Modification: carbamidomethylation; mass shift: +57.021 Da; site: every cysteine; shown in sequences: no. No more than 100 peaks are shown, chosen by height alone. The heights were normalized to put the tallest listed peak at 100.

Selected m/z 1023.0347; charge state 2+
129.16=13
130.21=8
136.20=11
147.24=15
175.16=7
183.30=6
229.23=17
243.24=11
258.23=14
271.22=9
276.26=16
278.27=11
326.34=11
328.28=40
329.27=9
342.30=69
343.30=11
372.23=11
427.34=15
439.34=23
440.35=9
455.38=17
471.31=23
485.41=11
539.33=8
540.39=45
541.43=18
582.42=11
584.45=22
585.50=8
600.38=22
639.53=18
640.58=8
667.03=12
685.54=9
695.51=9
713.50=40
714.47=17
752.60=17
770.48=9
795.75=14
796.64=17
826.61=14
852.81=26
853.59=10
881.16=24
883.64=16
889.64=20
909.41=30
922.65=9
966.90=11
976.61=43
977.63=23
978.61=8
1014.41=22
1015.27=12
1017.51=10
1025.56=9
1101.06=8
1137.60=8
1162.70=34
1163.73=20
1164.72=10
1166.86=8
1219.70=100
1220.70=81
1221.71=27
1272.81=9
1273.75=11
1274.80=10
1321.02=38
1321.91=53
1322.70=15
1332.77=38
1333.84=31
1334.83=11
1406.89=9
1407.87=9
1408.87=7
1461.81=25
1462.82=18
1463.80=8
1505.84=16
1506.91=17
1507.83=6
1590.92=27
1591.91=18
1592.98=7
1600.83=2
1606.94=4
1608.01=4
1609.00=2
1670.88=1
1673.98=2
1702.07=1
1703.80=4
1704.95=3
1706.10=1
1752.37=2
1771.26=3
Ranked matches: {"LDLLEEIGWSHLVTYEK": "secure, 99%"}
Modified residues: none; Mass error: +1.5 ppm; Intensity explained: 63%; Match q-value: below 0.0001; Observed mass: 2044.055 Da; Order not fixed by the main ion series: L1-D2
Peak annotations: 129.16 y1-H2O, 136.20 imm. Y, 147.24 y1, 229.23 b2, 258.23 y2-H2O, 276.26 y2, 342.30 b3, 427.34 a4, 439.34 y3, 440.35 y3 isotope, 455.38 b4, 540.39 y4, 541.43 y4 isotope, 584.45 b5, 585.50 b5 isotope, 639.53 y5, 640.58 y5 isotope, 667.03 y11++, 685.54 a6, 695.51 b6-H2O, 713.50 b6, 714.47 b6 isotope, 752.60 y6, 826.61 b7, 852.81 y14++, 883.64 b8, 889.64 y7, 976.61 y8, 977.63 y8 isotope, 1014.41 precursor-H2O++, 1162.70 y9, 1163.73 y9 isotope, 1219.70 y10, 1220.70 y10 isotope, 1332.77 y11, 1333.84 y11 isotope, 1406.89 b12, 1407.87 b12 isotope, 1461.81 y12, 1462.82 y12 isotope, 1505.84 b13, 1506.91 b13 isotope, 1590.92 y13, 1591.91 y13 isotope, 1606.94 b14, 1608.01 b14 isotope

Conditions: The sample was taken from Arabidopsis thaliana. The sample: material: seedlings; time: 10 days old. Digested with trypsin. The mass spectrometer used for acquisition was Orbitrap Fusion. The fragment scans are low resolution (about ±0.5 m/z).